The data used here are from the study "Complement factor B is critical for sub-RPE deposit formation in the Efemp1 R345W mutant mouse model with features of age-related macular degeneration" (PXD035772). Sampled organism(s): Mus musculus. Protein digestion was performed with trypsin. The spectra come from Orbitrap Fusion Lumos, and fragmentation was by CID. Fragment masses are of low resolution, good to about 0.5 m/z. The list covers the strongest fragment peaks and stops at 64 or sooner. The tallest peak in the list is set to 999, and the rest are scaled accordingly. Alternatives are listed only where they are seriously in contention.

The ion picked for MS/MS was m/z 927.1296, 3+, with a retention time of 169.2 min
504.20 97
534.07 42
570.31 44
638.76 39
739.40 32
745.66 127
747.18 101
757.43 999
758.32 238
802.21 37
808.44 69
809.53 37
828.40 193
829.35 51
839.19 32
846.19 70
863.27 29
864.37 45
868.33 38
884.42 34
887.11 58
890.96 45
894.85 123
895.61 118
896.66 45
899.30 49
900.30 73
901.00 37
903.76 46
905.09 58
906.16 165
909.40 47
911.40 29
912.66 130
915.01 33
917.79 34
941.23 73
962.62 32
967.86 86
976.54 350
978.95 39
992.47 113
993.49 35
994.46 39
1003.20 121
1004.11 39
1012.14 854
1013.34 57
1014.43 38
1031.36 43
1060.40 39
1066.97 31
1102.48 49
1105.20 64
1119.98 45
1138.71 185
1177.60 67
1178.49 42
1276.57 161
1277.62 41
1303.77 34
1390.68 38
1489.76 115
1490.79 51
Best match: [TMT6plex]-EFSSQLAGQVNVEM[Oxidation]DAAPGVDLTR (90%)
Theoretical neutral mass: 2778.3697 Da | Precursor mass error: -1.0 ppm | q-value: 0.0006 | Source protein: Keratin, type I cytoskeletal 15 (Krt15, Q61414) | Residues: 243-266 | Neutral mass: 2778.367 Da
Fragment annotation: 504.20 = y4 | 757.43 = y7 | 828.40 = y8 | 894.85 = y17(2+) | 808.44 = b5 | 992.47 = b7 | 1177.60 = b9 | 1276.57 = b10 | 1390.68 = b11 | 1489.76 = b12 | 745.66 = b12(2+) | 976.54 = b16(2+) | 1012.14 = b17(2+) | 1138.71 = b20(2+) | 739.40 = y7-H2O | 1003.20 = b17-H2O(2+) | 967.86 = b16-H2O(2+) or b16-NH3(2+) | 758.32 = y7 isotope | 809.53 = b5 isotope | 829.35 = y8 isotope | 993.49 = b7 isotope | 1178.49 = b9 isotope | 1277.62 = b10 isotope | 1490.79 = b12 isotope